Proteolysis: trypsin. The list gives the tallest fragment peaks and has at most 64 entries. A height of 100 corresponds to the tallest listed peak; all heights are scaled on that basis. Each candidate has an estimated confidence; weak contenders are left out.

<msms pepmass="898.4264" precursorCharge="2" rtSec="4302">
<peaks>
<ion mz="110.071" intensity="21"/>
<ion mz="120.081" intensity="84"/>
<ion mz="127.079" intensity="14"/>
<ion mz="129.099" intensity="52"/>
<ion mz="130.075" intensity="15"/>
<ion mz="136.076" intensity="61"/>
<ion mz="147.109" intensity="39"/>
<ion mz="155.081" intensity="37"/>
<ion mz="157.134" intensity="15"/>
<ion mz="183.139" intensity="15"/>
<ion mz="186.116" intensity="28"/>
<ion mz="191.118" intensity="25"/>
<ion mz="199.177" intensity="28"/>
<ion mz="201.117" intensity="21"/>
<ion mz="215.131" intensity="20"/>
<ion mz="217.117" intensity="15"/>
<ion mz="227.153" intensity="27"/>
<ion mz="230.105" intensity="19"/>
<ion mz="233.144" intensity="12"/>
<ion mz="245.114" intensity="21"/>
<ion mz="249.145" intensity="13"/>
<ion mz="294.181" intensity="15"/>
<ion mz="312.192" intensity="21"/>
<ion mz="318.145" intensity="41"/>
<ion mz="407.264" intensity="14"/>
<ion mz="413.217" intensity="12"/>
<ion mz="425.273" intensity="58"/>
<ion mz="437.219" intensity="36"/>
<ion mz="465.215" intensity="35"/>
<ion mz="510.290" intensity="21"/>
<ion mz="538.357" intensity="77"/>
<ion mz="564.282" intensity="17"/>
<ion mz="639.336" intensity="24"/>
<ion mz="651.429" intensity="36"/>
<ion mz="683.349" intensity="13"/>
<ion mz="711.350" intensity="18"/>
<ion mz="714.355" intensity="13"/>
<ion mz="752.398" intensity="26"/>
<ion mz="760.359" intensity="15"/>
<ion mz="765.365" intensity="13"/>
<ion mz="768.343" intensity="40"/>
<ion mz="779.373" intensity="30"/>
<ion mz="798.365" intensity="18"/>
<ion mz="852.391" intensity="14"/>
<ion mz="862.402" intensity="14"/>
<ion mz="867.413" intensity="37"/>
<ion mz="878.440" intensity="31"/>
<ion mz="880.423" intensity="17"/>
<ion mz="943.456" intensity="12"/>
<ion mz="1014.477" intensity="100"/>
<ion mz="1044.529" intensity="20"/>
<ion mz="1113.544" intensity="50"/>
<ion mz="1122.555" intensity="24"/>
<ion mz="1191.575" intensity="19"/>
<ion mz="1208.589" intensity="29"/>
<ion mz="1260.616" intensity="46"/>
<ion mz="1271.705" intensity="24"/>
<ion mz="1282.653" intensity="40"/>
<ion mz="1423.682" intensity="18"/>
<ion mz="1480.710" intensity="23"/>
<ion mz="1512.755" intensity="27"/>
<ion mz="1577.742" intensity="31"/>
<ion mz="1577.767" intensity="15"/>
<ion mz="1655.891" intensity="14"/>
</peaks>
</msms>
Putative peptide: AFPGYFVFVEEESFK (fairly high, 90%)
Mods: none; Formula: C89H118N16O24; Theoretical neutral mass: 1794.8505 Da; Precursor error: -6.8 ppm; Explained intensity: 36%; Bond coverage: 9 of 14; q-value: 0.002; Stretches of unproven order: A1-F2, E10-S13, F14-K15
Explained peaks: y8 1014.477, Imm-F 120.081, Imm-Y 136.076, y9 1113.544, y10 1260.616, internal PGY 318.145, y6 768.343, y7 867.413, internal FPGY 465.215, y13 1577.742, a2 191.118, y12 1480.710, internal PGYFVF 711.350, y11 1423.682, internal PGYFV 564.282, y2 294.181